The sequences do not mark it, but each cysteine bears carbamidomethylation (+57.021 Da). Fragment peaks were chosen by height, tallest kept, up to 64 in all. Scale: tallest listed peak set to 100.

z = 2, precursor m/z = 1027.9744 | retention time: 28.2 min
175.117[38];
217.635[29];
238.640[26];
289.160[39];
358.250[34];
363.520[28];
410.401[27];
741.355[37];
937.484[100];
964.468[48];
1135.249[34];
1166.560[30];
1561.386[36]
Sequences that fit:
* AGM(+15.99)SGINEINDPVLHSDNR (0.90)
Mods: oxidation on M3 | Chemical formula: C83H135N27O32S | Error: -7.0 ppm | Intensity explained: 48% | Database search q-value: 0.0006 | Protein: GTP 3',8-cyclase (Fjoh_4636, A5FAY5) | Residues: 310-328 | Species: Flavobacterium johnsoniae | Observed mass: 2053.934 Da
What each peak is: 175.12 is y1; 289.16 is y2; 741.36 is y6; 937.48 is y8; 1166.56 is y10

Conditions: The sample derives from Flavobacterium johnsoniae UW101. Experimental condition: strain: UW101; material: soluble fraction; extract: SDS-PAGE gel bands, trypsin digest. The protein sample was treated with trypsin for digestion. The mass spectrometer was Orbitrap Fusion Lumos.